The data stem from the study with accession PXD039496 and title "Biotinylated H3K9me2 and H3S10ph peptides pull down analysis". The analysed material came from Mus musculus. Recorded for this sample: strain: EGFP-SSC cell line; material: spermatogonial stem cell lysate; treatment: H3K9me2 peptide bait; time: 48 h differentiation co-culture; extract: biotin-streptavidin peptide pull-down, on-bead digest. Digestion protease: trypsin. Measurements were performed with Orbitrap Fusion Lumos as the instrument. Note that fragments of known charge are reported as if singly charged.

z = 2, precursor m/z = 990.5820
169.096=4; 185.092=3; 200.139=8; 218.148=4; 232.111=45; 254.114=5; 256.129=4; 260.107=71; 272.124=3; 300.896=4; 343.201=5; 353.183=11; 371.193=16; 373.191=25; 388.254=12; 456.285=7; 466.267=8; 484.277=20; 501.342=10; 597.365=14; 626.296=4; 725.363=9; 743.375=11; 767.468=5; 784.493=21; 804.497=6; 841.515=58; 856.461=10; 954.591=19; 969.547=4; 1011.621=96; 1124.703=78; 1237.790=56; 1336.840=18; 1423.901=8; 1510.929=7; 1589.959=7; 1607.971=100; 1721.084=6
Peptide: C(+57.02)VLPSSVIIGLGPSVLGLAK, probability 0.99
Molecular formula: C90H158N22O25S; Calculated monoisotopic mass: 1979.1489 Da; Organism: Mus musculus; Precursor neutral mass: 1979.149 Da; Order not fixed by the main ion series: C1-V2, P13-V15, G17-L18, A19-K20
Peak assignments: 185.092 internal PS, 200.139 y2-18, 218.148 y2, 232.111 a2, 254.114 internal PSS-18, 260.107 b2, 272.124 internal PSS, 371.193 internal PSSV, 373.191 b3, 388.254 y4, 484.277 internal PSSVI, 501.342 y5, 597.365 internal PSSVII, 626.296 b6-18, 725.363 b7-18, 743.375 b7, 767.468 y8-17, 784.493 y8, 804.497 y17^2, 841.515 y9, 856.461 b8, 954.591 y10, 969.547 b9, 1011.621 y11, 1124.703 y12, 1237.790 y13, 1336.840 y14, 1423.901 y15, 1510.929 y16, 1589.959 y17-18, 1607.971 y17